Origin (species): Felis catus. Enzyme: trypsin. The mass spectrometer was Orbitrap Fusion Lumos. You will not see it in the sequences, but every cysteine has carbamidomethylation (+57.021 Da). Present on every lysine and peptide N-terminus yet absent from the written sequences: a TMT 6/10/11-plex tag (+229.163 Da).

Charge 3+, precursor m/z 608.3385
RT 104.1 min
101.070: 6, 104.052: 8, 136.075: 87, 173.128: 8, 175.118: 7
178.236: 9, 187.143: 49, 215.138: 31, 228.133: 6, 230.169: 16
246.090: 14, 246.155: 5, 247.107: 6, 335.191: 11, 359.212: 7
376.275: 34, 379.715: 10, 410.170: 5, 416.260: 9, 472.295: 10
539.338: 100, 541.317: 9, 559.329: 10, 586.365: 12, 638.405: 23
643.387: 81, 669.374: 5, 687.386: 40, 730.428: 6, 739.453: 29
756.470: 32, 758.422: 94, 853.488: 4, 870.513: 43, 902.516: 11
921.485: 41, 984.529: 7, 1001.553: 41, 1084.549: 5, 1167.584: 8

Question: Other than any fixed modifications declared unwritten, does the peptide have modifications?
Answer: No modifications to list.

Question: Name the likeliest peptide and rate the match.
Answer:
- EISQAYYTVYK, probability 99%

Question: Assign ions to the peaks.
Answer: imm(Q) 101.070 | imm(Y) 136.075 | cleaved tag 230.169 | b1+ 359.212 | y1+ 376.275 | b2+ 472.295 | y2+ 539.338 | b3-H2O+ 541.317 | b3+ 559.329 | y3+ 638.405 | b4-H2O+ 669.374 | b4+ 687.386 | a5+ 730.428 | y4+ 739.453 | b5+ 758.422 | y5+ 902.516 | b6+ 921.485 | b7+ 1084.549 | b8-H2O+ 1167.584

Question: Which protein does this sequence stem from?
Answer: Annexin (ANXA3, A0ABI7Z9A7), residues 273 to 283.